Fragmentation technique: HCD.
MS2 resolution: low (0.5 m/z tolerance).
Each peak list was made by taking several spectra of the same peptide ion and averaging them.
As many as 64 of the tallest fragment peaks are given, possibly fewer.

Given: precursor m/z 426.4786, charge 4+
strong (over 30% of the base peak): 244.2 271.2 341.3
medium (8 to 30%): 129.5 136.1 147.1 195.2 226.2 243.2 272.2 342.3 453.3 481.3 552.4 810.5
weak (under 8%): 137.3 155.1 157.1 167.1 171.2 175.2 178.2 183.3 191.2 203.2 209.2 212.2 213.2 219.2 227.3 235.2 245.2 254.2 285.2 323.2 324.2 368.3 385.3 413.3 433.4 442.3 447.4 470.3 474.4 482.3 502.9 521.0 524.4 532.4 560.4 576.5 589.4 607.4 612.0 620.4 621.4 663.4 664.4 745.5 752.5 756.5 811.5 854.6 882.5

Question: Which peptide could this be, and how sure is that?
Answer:
* RNPLAFGHFANHPPK (confidence 0.99)

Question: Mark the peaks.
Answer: 136.1 [b2(2+)], 147.1 [y1], 226.2 [y2-18], 243.2 [a2], 244.2 [y2], 254.2 [b2-17], 271.2 [b2], 341.3 [y3], 368.3 [b3], 447.4 [b8(2+)], 453.3 [a4], 474.4 [y8(2+)], 481.3 [b4], 482.3 [b4 13C], 502.9 [y9(2+)], 552.4 [b5], 576.5 [y10(2+)], 612.0 [y11(2+)], 663.4 [y6], 756.5 [b7], 810.5 [y7]

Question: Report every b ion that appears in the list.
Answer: b2, b3, b4, b5, b7 and b8.

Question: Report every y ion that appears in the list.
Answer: y1, y2, y3, y6, y7, y8, y9, y10 and y11.

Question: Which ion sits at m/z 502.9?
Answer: The signal at m/z 502.9 corresponds to y9(2+), namely the last 9 residues (GHFANHPPK), charge 2+.